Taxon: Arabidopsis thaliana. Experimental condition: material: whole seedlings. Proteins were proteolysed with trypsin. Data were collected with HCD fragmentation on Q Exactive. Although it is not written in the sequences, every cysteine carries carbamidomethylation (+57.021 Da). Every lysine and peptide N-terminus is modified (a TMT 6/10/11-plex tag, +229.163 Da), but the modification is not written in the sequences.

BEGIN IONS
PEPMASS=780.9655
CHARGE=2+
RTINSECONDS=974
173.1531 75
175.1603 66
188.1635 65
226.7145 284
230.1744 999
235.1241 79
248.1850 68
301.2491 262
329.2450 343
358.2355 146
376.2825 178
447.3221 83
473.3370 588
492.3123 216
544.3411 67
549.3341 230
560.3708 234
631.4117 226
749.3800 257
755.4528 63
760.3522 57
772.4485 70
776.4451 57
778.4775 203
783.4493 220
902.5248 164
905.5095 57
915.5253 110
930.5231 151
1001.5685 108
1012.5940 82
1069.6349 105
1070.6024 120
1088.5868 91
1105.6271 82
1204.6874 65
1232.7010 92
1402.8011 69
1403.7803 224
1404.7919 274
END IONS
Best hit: VYGPHFASPK
Confidence: confident, 99%
PTMs: only the fixed ones; Calculated mass: 1559.8866 Da; Share of listed intensity explained: 68%; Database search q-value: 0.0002; Precursor neutral mass: 1559.916 Da; Residues whose order the peaks leave open: P4-H5
Fragment ions: 376.2825 is y1, 473.3370 is y2, 560.3708 is y3, 631.4117 is y4, 778.4775 is y5, 1012.5940 is y7, 1069.6349 is y8, 1232.7010 is y9, 329.2450 is b1, 492.3123 is b2, 549.3341 is b3, 783.4493 is b5, 930.5231 is b6, 1001.5685 is b7, 1088.5868 is b8, 301.2491 is a1, 755.4528 is a5, 902.5248 is a6, 772.4485 is p-17^2, 235.1241 is internal PH, 230.1744 is cleaved tag